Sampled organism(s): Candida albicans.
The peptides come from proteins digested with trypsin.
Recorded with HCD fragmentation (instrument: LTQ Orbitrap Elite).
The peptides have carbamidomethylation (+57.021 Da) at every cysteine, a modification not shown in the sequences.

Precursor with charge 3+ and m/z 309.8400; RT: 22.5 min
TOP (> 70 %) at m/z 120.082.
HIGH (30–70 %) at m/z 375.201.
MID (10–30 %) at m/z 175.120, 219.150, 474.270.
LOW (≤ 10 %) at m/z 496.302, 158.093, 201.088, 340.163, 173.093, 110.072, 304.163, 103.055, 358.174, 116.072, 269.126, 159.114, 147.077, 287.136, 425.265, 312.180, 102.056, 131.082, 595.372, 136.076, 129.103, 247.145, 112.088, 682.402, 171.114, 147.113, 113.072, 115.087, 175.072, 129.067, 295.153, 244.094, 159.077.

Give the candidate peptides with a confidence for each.
ASSSVALHR
Est. probability: 99%

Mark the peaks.
110.072 immonium H; 112.088 immonium R-NH3; 131.082 a2+; 158.093 y1-NH3+; 159.077 b2+; 175.120 y1+; 295.153 y2-NH3+; 304.163 parent-NH3+++; 312.180 y2+; 425.265 y3+; 496.302 y4+; 595.372 y5+; 682.402 y6+

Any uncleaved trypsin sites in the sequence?
None present.

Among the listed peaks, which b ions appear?
b2.